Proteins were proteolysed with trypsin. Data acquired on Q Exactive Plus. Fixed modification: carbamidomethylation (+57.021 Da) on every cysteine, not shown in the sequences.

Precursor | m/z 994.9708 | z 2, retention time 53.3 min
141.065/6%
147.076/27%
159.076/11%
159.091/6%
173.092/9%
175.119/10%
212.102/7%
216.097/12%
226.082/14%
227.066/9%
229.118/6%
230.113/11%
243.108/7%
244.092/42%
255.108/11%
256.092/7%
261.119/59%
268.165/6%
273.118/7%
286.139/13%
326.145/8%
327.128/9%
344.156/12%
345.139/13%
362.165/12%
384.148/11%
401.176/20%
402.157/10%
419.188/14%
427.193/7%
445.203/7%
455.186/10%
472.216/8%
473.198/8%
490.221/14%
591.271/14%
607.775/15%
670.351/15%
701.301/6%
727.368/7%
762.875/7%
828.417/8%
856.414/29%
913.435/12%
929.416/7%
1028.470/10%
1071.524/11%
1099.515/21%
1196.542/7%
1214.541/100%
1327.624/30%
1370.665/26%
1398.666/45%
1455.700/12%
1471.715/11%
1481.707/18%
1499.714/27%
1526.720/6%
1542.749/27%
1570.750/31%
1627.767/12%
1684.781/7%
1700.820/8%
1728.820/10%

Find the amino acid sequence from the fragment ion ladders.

Converting the precursor at m/z 994.9708 (2+) to neutral mass gives 1987.927 Da.

The y-ion series, read from the C-terminus, with a start of 19.018 (water plus a proton):
y1 147.076: +128.058 = Q
y2 261.119: +114.043 = N
y3 362.165: +101.046 = T
y4 419.188: +57.023 = G
y5 490.221: +71.033 = A
y6 591.271: +101.050 = T
Final y -> MH+: 1397.66 = an unresolved gap

The b series is read from the N-terminus and starts from a proton (1.007):
b(n) 286.139: +285.132 = a gap that fits E + R, or V + W (order open)
b(n) 670.351: +384.212 = an unresolved gap
b(n) 727.368: +57.017 = G
b(n) 856.414: +129.046 = E
b(n) 913.435: +57.021 = G
b(n) 1099.515: +186.080 = W
b(n) 1214.541: +115.026 = D
b(n) 1327.624: +113.083 = L/I
b(n) 1398.666: +71.042 = A
b(n) 1499.714: +101.048 = T
b(n) 1570.750: +71.036 = A
b(n) 1627.767: +57.017 = G
b(n) 1728.820: +101.053 = T
From the last b ion to the whole peptide (MH+ - H2O): 242.10 = a gap that fits N + Q (order open)

Partial sequence: (285.132 Da)(384.212 Da)GEGWDLATAGTNQ. L is written for L/I.

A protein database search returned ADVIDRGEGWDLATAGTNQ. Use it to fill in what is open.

- ADV: calculated 285.132, observed 285.132
- IDR: calculated 384.212, observed 384.212
Calculated mass 1987.924 Da; observed 1987.927 Da.

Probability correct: 99%
Assigned peaks: 147.076: y1+ | 159.076: a2+ | 159.091: imm. W | 173.092: internal-AT | 212.102: internal-TAG-H2O | 216.097: internal-TN | 229.118: internal-ID | 230.113: internal-TAG | 243.108: y2-H2O+ | 244.092: y2-NH3+ | 255.108: internal-GTN-H2O | 261.119: y2+ | 273.118: internal-GTN | 286.139: b3+ | 344.156: y3-H2O+ | 345.139: y3-NH3+ | 362.165: y3+ | 401.176: y4-H2O+ | 402.157: y4-NH3+ | 419.188: y4+ | 472.216: y5-H2O+ | 473.198: y5-NH3+ | 490.221: y5+ | 591.271: y6+ | 607.775: b11++ | 670.351: b6+ | 727.368: b7+ | 828.417: a8+ | 856.414: b8+ | 913.435: b9+ | 1071.524: a10+ | 1099.515: b10+ | 1214.541: b11+ | 1327.624: b12+ | 1370.665: a13+ | 1398.666: b13+ | 1471.715: a14+ | 1481.707: b14-H2O+ | 1499.714: b14+ | 1542.749: a15+ | 1570.750: b15+ | 1627.767: b16+ | 1700.820: a17+ | 1728.820: b17+